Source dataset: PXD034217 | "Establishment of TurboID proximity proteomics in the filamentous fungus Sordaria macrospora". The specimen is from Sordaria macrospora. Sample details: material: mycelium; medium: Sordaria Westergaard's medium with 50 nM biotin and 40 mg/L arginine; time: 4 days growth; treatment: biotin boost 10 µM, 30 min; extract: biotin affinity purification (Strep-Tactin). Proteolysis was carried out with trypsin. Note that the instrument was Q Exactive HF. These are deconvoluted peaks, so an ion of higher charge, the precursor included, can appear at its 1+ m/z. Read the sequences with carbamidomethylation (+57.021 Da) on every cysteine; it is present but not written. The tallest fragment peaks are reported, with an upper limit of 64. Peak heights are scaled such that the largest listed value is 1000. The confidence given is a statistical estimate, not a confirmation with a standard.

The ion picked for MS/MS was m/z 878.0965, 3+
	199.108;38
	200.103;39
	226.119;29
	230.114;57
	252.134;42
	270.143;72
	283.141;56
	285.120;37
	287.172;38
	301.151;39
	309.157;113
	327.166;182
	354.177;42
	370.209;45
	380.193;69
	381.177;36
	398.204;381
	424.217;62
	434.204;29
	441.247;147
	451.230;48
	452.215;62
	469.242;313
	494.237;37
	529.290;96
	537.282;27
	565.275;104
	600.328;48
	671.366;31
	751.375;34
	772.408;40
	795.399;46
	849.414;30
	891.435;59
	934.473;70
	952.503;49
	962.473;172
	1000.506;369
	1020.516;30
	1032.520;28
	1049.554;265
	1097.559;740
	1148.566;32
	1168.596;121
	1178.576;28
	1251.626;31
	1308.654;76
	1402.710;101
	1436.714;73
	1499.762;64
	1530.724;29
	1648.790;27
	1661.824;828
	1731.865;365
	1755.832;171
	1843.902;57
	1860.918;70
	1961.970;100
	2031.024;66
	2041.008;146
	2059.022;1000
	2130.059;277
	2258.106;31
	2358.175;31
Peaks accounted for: none
Match: not identified
Precursor neutral mass: 2631.268 Da